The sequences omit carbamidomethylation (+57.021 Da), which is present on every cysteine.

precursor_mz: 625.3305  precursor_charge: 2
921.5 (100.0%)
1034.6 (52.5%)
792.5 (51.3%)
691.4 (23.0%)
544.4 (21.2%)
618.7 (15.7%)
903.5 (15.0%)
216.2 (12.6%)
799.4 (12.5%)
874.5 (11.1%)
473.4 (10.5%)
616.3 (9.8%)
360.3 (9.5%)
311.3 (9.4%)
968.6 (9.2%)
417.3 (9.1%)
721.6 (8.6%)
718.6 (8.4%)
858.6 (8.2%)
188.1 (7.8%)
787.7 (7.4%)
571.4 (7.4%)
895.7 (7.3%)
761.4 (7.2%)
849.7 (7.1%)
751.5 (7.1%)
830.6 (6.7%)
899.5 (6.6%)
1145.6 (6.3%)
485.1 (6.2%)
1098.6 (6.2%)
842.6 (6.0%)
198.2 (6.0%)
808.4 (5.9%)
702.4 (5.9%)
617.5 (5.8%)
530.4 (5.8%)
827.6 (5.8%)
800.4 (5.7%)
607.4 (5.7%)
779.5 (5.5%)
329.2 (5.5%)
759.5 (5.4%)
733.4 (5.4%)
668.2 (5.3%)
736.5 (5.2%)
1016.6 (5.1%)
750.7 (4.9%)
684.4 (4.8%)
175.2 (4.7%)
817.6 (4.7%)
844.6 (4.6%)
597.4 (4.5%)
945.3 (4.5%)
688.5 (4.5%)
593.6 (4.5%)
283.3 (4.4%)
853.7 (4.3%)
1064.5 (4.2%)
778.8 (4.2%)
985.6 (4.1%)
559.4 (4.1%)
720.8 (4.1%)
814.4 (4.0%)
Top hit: NTIETFALGQR - 99%
Mods: none | Chemical formula: C54H88N16O18 | Share of listed intensity explained: 55% | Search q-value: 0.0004 | Order taken from the database: N1-T2, G9-Q10
Marked peaks:
y1 175.2
a2 188.1
b2-H2O 198.2
b2 216.2
b3-H2O 311.3
b3 329.2
y3 360.3
y4 473.4
y5 544.4
prec-H2O(2+) 616.3
b6-H2O 688.5
y6 691.4
b7-H2O 759.5
y7 792.5
y8-H2O 903.5
y8 921.5
y9-H2O 1016.6
y9 1034.6

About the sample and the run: Enzyme: trypsin. MS/MS acquired on Orbitrap Fusion Lumos. Fragment masses are of low resolution, good to about 0.5 m/z.